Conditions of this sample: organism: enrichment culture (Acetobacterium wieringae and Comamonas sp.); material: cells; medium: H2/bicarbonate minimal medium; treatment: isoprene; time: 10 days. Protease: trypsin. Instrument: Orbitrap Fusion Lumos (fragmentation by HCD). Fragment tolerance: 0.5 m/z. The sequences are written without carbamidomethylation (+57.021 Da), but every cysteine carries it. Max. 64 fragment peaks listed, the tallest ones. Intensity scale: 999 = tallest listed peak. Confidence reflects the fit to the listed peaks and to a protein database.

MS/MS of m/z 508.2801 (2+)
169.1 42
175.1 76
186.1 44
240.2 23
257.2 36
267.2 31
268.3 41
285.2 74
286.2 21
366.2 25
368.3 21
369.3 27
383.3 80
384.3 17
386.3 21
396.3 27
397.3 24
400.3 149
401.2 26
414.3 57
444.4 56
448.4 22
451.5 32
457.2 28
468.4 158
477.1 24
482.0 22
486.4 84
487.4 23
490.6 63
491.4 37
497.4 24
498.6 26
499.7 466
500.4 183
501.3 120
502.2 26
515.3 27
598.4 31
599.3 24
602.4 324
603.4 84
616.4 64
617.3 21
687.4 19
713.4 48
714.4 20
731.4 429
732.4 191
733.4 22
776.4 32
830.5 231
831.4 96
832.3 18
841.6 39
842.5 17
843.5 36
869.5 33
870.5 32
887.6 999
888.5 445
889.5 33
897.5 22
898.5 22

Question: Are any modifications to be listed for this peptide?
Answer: No.

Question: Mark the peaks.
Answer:
169.1 b2-17
175.1 y1
186.1 b2
257.2 a3
267.2 b3-18
268.3 b3-17
383.3 y3-17
384.3 y3-17 iso1
386.3 a4
396.3 b4-18
400.3 y3
401.2 y3 iso1
414.3 b4
499.7 prec-18(2+)
501.3 y4
502.2 y4 iso1
515.3 b5
598.4 b6-18
602.4 y5
603.4 y5 iso1
616.4 b6
617.3 b6 iso1
731.4 y6
732.4 y6 iso1
830.5 y7
831.4 y7 iso1
841.6 b8
842.5 b8 iso1
869.5 y8-18
887.6 y8
888.5 y8 iso1

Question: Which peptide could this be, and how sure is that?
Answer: KGVETTPQR (confident)

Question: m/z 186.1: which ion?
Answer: The m/z 186.1 peak is b2, meaning the first 2 residues (KG), charge 1+.

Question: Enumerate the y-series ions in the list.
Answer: y1, y3, y4, y5, y6, y7 and y8.

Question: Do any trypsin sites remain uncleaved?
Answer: 1: after K1.